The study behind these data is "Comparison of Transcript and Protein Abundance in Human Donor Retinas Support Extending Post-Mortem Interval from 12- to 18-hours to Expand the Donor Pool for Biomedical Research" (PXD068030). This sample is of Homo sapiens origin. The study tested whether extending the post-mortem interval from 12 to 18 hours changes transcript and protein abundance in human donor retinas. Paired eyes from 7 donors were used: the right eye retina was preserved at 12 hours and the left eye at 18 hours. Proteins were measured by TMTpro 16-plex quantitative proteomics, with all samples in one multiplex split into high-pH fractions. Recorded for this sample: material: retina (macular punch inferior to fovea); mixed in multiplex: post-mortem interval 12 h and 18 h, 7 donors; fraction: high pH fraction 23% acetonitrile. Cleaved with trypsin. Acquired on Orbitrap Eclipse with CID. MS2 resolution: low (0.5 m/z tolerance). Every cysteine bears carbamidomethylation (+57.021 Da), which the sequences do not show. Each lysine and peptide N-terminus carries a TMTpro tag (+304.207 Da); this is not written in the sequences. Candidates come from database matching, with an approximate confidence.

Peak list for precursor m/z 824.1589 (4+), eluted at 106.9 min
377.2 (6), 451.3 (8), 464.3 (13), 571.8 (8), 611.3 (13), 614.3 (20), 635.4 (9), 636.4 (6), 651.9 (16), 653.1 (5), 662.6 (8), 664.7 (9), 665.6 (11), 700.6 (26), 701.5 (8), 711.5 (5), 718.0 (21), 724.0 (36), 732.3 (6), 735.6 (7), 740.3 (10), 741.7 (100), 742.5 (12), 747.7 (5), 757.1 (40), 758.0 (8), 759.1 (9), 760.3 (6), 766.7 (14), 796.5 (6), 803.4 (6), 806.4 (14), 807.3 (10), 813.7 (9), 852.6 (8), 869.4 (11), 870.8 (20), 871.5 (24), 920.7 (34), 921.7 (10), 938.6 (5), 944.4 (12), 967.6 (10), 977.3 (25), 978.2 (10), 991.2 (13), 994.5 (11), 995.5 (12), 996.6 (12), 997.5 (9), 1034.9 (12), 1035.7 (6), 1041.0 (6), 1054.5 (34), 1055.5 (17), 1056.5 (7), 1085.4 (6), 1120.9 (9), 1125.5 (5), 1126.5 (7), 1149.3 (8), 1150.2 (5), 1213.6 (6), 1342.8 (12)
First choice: HTEIDNQWAILDVLDTAGQEEFSAMR
Conf.: confident, 99%
Backbone bonds with an ion: 15 of 25 | From protein: Ras-related protein M-Ras (MRAS, O14807) | Position in protein: 53-78
Explained peaks:
757.1,b10²⁺
1054.5,y9
920.7,b13²⁺
700.6,b9²⁺
977.3,b14²⁺
1055.5,y9 M+1
464.3,y4
611.3,y5
1034.9,b15²⁺
869.4,y7
740.3,y6
813.7,b11²⁺
1120.9,b17²⁺
571.8,b7²⁺
1149.3,b18²⁺
1085.4,b16²⁺
377.2,y3